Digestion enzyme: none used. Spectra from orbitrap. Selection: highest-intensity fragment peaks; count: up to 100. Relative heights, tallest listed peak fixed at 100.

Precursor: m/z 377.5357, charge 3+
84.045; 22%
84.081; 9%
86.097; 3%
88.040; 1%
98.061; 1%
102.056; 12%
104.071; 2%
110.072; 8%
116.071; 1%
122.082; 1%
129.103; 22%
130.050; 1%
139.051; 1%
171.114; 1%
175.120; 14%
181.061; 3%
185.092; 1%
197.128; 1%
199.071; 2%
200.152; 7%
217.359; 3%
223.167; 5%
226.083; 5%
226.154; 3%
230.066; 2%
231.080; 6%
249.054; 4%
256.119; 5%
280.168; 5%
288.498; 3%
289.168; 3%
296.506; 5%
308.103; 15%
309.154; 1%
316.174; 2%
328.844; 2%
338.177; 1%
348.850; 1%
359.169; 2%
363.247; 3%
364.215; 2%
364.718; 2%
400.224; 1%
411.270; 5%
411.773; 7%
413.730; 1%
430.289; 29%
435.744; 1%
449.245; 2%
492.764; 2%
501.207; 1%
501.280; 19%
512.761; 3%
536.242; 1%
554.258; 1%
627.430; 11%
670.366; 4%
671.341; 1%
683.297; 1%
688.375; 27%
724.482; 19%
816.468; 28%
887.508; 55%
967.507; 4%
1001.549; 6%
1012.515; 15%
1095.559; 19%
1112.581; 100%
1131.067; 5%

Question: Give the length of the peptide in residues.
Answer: Length: 9 residues.

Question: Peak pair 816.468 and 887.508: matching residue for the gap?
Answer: For a gap of 71.040, the match is alanine (A), with residue mass 71.037.

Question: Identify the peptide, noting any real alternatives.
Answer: ENAKEEVRR
Assignment confidence: confident, 99%

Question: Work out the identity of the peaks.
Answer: immonium E-H2O = 84.045, immonium K-NH3 = 84.081, a1 = 102.056, y1 = 175.120, b2-H2O = 226.083, y4^2 = 280.168, y7^3 = 296.506, y6-NH3^2 = 400.224, y3 = 430.289, y7-NH3^2 = 435.744, y8-NH3^2 = 492.764, y8^2 = 501.280, b5-H2O = 554.258, y5-H2O = 670.366, y5-NH3 = 671.341, b6-H2O = 683.297, y5 = 688.375, y6 = 816.468, y7 = 887.508, y8 = 1001.549